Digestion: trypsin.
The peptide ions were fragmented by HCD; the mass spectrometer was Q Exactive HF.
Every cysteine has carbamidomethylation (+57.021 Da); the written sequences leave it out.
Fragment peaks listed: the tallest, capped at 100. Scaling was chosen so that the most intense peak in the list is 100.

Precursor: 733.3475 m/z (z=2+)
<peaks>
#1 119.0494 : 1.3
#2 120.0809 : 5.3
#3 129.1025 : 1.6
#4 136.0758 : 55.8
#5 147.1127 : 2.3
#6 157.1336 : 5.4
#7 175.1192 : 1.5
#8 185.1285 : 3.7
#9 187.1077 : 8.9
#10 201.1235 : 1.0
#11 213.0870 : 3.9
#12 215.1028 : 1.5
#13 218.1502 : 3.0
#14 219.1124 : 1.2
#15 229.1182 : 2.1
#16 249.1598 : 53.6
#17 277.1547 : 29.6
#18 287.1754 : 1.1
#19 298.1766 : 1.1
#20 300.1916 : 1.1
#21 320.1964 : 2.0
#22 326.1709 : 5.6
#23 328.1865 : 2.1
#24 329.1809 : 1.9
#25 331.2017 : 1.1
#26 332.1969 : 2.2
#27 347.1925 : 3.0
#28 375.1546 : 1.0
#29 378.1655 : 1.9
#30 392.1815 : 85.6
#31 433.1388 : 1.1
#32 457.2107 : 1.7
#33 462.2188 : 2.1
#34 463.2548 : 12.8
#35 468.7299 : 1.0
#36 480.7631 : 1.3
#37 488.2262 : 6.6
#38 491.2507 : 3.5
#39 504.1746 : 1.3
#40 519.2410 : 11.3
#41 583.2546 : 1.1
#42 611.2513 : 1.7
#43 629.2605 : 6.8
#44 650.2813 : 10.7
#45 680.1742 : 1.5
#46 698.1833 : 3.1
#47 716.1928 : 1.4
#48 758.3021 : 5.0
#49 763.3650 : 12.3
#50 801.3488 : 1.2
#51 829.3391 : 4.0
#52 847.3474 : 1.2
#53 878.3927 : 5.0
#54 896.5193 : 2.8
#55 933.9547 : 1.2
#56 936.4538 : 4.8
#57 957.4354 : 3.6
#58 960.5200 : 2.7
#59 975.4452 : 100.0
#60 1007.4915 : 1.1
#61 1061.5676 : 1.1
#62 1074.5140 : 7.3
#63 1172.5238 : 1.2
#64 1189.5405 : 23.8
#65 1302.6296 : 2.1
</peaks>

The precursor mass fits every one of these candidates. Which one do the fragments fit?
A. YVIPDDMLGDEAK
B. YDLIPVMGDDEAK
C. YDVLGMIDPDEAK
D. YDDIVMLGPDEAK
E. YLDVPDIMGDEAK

E = YLDVPDIMGDEAK. The number of matched b and y ions is 8 for A, 7 for B, 9 for C, 5 for D and 16 for E.

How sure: near certain
Peak labels: 129.1025 = y1-H2O, 136.0758 = Y immonium, 147.1127 = y1, 187.1077 = internal DV-CO, 201.1235 = y2-NH3, 213.0870 = internal PD, 215.1028 = internal DV, 218.1502 = y2, 229.1182 = internal LD, 249.1598 = a2, 277.1547 = b2, 326.1709 = internal PDI, 328.1865 = internal LDV, 329.1809 = y3-H2O, 347.1925 = y3, 392.1815 = b3, 433.1388 = internal MGDE, 457.2107 = internal PDIM, 462.2188 = y4, 463.2548 = a4, 488.2262 = y9^2, 491.2507 = b4, 519.2410 = y5, 629.2605 = internal PDIMGD, 650.2813 = y6, 763.3650 = y7, 878.3927 = y8, 957.4354 = y9-H2O, 975.4452 = y9, 1074.5140 = y10, 1172.5238 = y11-NH3, 1189.5405 = y11, 1302.6296 = y12